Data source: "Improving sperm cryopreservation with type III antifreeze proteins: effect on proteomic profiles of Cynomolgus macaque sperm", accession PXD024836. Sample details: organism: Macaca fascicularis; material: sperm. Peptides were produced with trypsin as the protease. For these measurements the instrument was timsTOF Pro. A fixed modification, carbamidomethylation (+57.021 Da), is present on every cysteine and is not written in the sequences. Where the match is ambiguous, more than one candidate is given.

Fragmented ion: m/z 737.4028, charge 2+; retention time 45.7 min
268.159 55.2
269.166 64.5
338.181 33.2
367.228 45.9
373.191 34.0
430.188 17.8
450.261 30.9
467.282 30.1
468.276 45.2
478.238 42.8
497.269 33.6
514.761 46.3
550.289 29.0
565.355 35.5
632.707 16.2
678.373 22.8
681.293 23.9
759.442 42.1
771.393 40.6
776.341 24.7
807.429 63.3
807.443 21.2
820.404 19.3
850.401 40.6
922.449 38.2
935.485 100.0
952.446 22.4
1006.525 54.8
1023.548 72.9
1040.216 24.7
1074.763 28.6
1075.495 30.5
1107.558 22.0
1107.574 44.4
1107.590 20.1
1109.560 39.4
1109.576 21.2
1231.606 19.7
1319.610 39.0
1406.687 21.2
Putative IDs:
- [+26.0157]-AGLVTAQENLLYR - probable
PTMs: an acetaldehyde adduct on the N-terminus
Theoretical neutral mass: 1472.7987 Da
Mass error: -5.2 ppm
Explained intensity: 39%
Bonds covered: 7 of 12
Precursor neutral mass: 1472.791 Da
Order not fixed by the main ion series: A1-L3, E8-L10, Y12-R13
Annotation: 268.159 (b3); 338.181 (y2); 367.228 (b4); 430.188 (TAQE internal); 450.261 (b5-H2O); 468.276 (b5); 807.429 (y6); 935.485 (y7); 1006.525 (y8); 1023.548 (b10); 1107.574 (y9)